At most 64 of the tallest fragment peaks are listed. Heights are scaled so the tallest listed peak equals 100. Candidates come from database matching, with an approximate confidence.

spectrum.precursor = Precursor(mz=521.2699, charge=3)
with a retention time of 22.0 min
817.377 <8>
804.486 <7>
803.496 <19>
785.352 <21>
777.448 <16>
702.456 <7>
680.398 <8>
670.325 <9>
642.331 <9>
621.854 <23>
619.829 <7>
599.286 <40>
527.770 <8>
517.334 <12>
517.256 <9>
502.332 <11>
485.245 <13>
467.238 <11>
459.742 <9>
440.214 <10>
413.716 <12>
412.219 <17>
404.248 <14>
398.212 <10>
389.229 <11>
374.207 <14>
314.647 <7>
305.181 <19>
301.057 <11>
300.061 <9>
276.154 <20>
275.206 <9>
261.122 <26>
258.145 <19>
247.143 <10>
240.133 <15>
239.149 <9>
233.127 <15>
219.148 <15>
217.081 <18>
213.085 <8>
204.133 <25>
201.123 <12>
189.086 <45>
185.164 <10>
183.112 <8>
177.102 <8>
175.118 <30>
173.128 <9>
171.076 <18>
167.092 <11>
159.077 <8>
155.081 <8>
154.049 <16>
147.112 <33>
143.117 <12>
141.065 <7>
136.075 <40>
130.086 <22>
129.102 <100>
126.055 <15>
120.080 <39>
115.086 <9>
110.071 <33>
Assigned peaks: 129.102 (y1-H2O) | 130.086 (y1-NH3) | 136.075 (immonium Y) | 147.112 (y1) | 204.133 (y2) | 240.133 (internal VTG-H2O) | 258.145 (internal VTG) | 305.181 (y3) | 374.207 (internal PYI) | 389.229 (y7^2+) | 398.212 (b3) | 404.248 (y4) | 467.238 (b4-H2O) | 485.245 (b4) | 517.334 (y5) | 599.286 (b5) | 642.331 (a6) | 670.325 (b6) | 680.398 (y6) | 777.448 (y7) | 785.352 (b7)
Call: [Carbamidomethyl]-RPSSNADPYIVTGK
Estimated confidence: 75%
Alternative assignments: something unlisted, 25%
Neutral mass: 1560.788 Da

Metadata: The sample was prepared from Phaeodactylum tricornutum. The sample: material: cells. The protease used was trypsin. The mass spectrometer used for acquisition was Q Exactive Plus.